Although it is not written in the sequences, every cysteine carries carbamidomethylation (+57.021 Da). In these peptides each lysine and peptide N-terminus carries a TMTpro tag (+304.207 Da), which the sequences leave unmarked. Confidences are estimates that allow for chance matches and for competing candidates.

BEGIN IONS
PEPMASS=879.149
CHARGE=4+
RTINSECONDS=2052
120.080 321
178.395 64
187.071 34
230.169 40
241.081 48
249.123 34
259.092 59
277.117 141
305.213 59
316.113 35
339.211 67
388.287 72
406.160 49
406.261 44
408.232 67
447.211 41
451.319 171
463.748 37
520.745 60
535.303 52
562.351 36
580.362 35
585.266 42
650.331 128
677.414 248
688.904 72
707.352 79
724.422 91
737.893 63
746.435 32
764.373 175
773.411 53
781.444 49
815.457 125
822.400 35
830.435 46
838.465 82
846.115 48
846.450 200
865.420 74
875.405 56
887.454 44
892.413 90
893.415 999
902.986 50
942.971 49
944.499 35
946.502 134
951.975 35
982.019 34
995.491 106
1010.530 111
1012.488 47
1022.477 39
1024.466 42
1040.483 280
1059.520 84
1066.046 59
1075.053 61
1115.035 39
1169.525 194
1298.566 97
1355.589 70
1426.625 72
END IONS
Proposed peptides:
#1 TEDGGEFEEGASENNAKES(ph)S(ph)PEK (99%)
Modifications: phosphorylation on S19 and phosphorylation on S20
Elemental formula: C122[13C]21H226N30[15N]6O61P2
Theoretical neutral mass: 3512.5691 Da
Backbone bonds with an ion: 15 of 22
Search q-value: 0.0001
Protein: 17S U2 SnRNP complex component HTATSF1 (HTATSF1, O43719)
Location: 434-456
Ion assignments: immonium F (120.08) | internal GE (187.07) | internal EE-H2O (241.08) | internal EF-CO (249.12) | internal EE (259.09) | internal EF (277.12) | whole tag (305.21) | internal EEG (316.11) | y3++ (339.21) | internal EFE (406.16) | b1 (406.26) | y1 (451.32) | b2 (535.30) | y2-H2O (562.35) | y2 (580.36) | b3 (650.33) | y3 (677.41) | b4 (707.35) | y7-H3PO4++ (737.89) | y4-H3PO4 (746.44) | b5 (764.37) | y8-H3PO4++ (773.41) | y8++ (822.40) | y9-H3PO4++ (830.44) | a6 (865.42) | b6-H2O (875.41) | y10-H3PO4++ (887.45) | b6 (893.42) | y11-H3PO4++ (951.98) | y12-H3PO4++ (995.49) | a7 (1012.49) | b7-H2O (1022.48) | b7 (1040.48) | y14-H3PO4++ (1059.52) | b8 (1169.53) | b9 (1298.57) | b10 (1355.59) | b11 (1426.63)

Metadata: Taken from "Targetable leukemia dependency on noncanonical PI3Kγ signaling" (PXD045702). The sample under study is from Homo sapiens. Sample details: extract: phosphopeptide enrichment (Fe-NTA). Digestion protease: trypsin. Precursors were fragmented using HCD; instrument: Orbitrap Fusion Lumos.